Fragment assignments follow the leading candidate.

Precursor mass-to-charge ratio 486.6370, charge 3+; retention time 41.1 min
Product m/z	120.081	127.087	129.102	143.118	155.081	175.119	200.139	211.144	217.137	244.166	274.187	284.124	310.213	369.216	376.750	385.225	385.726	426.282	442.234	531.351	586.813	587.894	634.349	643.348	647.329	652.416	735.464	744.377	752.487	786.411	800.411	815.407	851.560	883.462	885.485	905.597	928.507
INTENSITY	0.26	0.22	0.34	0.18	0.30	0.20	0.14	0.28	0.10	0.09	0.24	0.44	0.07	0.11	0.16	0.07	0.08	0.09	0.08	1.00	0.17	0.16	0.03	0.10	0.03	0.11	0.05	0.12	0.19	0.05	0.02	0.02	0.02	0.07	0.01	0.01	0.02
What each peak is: a2+ 127.087; b2+ 155.081; y1+ 175.119; int. LP 211.144; b3+ 284.124; int. PLV 310.213; y6++ 376.750; y7++ 426.282; y9++ 531.351; y10++ 587.894; y11++ 652.416; y6-NH3+ 735.464; y6+ 752.487; y7+ 851.560
Top candidate: GPELPLVPVKRPR, probability 99%
Modifications: none; Elemental formula: C67H116N20O16; Calculated monoisotopic mass: 1456.8878 Da; Precursor error: +0.9 ppm; Matched intensity: 58%; Cleavages seen: 6 of 12; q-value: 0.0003; Protein match: U5 small nuclear ribonucleoprotein 40 kDa protein (Snrnp40, Q6PE01); Taxon: Mus musculus

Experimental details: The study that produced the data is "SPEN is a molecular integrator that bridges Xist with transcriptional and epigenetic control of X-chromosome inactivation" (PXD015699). Sample species: Mus musculus. The sample: material: nuclear extract; extract: GFP-trap immunoprecipitate. Enzyme: trypsin. The measurements used Q Exactive HF-X as the mass spectrometer and HCD for fragmentation.